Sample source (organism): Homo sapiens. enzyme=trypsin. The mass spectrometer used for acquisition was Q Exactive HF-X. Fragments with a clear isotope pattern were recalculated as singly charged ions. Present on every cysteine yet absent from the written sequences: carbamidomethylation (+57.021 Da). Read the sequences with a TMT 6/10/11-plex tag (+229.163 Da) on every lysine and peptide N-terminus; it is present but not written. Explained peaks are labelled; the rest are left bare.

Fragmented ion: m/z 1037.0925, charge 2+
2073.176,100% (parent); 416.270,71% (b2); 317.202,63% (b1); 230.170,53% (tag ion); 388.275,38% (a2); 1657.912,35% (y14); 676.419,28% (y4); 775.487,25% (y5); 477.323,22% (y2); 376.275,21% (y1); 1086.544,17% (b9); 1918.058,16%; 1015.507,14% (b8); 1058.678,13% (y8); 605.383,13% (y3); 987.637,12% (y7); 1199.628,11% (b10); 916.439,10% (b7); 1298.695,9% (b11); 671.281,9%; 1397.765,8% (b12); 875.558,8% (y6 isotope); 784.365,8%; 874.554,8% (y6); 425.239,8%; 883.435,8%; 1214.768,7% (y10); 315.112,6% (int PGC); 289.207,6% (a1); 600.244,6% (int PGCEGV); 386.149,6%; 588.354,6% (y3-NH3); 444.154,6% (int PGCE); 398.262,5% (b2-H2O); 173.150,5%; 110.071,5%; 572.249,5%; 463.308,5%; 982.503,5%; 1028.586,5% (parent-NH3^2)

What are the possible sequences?
SVPGCEGVALVVAQTK (0.99)

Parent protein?
IgGFc-binding protein (FCGBP, Q9Y6R7), residues 350 to 365.

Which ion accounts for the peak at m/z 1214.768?
The peak at m/z 1214.768 belongs to y10, i.e. the last 10 residues (GVALVVAQTK), charge 1+.

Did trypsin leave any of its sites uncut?
No missed sites.

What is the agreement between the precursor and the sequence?
theoretical_mz=1037.0926; error=-0.1 ppm.